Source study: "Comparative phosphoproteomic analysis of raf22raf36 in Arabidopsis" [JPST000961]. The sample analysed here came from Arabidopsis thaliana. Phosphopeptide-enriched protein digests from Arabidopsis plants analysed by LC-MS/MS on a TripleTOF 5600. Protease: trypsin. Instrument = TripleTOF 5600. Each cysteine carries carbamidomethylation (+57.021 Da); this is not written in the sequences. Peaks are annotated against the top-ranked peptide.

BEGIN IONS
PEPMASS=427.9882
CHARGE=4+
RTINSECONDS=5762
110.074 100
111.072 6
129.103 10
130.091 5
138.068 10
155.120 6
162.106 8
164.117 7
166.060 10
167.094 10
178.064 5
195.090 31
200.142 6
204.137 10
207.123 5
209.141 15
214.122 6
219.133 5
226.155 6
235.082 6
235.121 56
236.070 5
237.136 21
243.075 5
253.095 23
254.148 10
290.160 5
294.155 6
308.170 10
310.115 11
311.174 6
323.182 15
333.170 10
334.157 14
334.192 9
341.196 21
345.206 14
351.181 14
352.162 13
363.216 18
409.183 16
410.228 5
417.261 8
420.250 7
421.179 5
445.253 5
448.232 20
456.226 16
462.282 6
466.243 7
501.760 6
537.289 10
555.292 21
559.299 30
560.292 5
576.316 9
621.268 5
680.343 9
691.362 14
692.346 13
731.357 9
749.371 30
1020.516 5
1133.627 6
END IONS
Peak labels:
ion	m/z
y2 +GK	204.14
y3 +H	341.20
y4 +D	456.23
y5 +V	555.29
y6 +H	692.35
y7 +G	749.37
y10 +GTI	1020.52
y11 +I	1133.63
b2 +KP	226.16
b3 +H	363.22
b4 +V	462.28
b5 +N	576.32
b6(2+) +I	345.21
y1-H2O	129.10
y3-H2O	323.18
y7-H2O	731.36
y10-H2O(2+)	501.76
b4-NH3	445.25
b5-NH3	559.30
internal-GHV	294.16
internal-IGH	308.17
internal-DHG	310.12
internal-HVN	351.18
internal-HVD	352.16
internal-GHVD	409.18
internal-PHVN	448.23
Imm-H	110.07
Putative IDs:
1. KPHVNIGTIGHVDHGK (99%)
Monoisotopic mass: 1707.9169 Da; Explained intensity: 53%; Backbone bonds with an ion: 11 of 15